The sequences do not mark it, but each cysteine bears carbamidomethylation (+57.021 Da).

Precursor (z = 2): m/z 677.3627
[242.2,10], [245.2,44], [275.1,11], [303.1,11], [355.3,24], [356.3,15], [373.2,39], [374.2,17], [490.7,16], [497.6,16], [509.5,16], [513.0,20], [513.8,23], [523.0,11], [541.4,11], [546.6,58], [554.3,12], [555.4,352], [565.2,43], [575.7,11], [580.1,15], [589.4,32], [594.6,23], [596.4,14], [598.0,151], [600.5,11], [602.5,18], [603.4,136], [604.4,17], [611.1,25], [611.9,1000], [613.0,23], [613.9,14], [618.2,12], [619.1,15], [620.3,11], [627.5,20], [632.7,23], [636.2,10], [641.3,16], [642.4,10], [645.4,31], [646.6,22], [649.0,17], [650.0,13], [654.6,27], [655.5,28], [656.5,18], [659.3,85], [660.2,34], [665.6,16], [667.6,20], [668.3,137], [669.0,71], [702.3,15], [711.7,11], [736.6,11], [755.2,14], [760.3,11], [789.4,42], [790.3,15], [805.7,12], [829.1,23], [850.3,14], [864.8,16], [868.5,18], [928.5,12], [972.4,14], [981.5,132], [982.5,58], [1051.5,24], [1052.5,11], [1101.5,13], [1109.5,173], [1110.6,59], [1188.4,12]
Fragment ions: 245.2 y2 +IL | 373.2 y3 +Q | 981.5 b8 | 1109.5 b9 +Q | 555.4 b9^2 | 611.9 b10^2 +I | 355.3 y3-H2O | 668.3 parent-H2O^2 | 982.5 b8 iso1 | 1110.6 b9 iso1
Likeliest peptide: DM[+15.9949]IQNHLLQIL [99%]
Modified residues: oxidation on M2
Chemical formula: C59H100N16O18S
Precursor mass error: -1.0 ppm
Intensity explained: 56%
Bond coverage: 3 of 10
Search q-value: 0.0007
From protein: Glucose-6-phosphate 1-dehydrogenase (zwf, Q8XCJ6)
Species: Escherichia coli
Specificity: one end was not made by the enzyme
Residues the ladder does not order: D1-L8

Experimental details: In terms of species, the sample is from Escherichia coli. Conditions of this sample: method: C18 nanoLC, Orbitrap Fusion Lumos, positive mode, DDA CID. The proteins had been digested by trypsin. Precursors were fragmented using CID. Low-resolution MS/MS; allow 0.5 m/z on fragment masses.